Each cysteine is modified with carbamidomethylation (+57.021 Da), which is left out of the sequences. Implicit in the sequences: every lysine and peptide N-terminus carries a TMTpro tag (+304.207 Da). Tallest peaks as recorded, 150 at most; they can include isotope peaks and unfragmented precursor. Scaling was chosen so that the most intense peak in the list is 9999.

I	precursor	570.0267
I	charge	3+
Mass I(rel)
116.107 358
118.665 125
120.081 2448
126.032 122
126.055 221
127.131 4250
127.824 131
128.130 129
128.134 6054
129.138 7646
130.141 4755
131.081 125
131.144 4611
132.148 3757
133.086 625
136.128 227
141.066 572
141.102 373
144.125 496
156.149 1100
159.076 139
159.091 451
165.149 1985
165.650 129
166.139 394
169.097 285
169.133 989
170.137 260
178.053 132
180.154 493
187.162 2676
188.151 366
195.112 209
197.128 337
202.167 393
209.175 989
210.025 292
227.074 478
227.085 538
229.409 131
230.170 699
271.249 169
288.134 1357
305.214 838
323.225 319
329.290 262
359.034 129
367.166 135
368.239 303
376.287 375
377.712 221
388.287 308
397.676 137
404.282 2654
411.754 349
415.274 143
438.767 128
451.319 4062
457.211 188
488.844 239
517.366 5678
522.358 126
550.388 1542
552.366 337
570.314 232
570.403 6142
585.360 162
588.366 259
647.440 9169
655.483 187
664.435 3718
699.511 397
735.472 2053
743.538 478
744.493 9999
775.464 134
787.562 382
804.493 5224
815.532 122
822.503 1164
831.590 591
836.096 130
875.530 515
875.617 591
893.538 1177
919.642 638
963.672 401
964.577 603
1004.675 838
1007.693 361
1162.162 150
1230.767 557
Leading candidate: VIFASAAPPVK
How sure: 0.99
Elemental formula: C69[13C]14H136N14[15N]4O19; Theoretical neutral mass: 1707.0580 Da; Cleavages seen: 10 of 10; Order taken from the database: none
What each peak is:
120.081	imm F
127.131	reporter
128.130	reporter
128.134	reporter
129.138	reporter
130.141	reporter
131.081	AS-CO internal
131.144	reporter
132.148	reporter
141.066	AS-H2O internal
141.102	AP-CO internal
159.076	AS internal
169.097	AP internal
169.133	PV-CO internal
170.137	PV-CO internal isotope
195.112	PP internal
197.128	PV internal
305.214	tag ion
376.287	a1
404.282	b1
451.319	y1
517.366	b2
550.388	y2
647.440	y3
664.435	b3
735.472	b4
744.493	y4
804.493	b5-H2O
815.532	y5
822.503	b5
875.530	b6-H2O
893.538	b6
964.577	b7

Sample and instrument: The protease used was trypsin. Instrument for these spectra: Orbitrap Exploris 480. The peak lists were processed by MaxQuant, which moves fragments of known charge to their 1+ m/z.